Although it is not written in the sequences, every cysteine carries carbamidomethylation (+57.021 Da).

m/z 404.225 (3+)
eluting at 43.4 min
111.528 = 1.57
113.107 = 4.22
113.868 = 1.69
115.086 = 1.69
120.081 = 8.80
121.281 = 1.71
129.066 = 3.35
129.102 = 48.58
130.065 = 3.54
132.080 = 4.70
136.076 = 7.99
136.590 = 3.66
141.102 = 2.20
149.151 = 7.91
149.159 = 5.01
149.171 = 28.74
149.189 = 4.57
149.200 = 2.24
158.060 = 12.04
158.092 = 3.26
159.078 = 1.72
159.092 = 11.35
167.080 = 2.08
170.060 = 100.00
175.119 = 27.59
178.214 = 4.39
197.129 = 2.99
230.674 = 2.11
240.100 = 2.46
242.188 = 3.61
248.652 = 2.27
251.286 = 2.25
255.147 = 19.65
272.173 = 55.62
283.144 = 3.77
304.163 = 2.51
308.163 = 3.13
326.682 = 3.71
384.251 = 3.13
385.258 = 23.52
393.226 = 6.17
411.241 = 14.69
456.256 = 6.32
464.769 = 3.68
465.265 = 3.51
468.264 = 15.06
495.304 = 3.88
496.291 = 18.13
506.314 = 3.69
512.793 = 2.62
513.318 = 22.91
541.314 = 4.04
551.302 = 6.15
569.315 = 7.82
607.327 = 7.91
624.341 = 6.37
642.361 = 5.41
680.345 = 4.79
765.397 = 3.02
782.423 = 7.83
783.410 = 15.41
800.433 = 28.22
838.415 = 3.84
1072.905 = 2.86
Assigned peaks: none
Possible peptides: no confident match
Observed mass: 1209.653 Da

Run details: Organism: Macaca mulatta. Experimental condition: material: depleted plasma; health: cortical injury of primary motor cortex; time: 14 days after injury (before second infusion). Digestion enzyme: trypsin. Tandem mass spectra were obtained on Orbitrap Fusion Lumos by means of HCD fragmentation.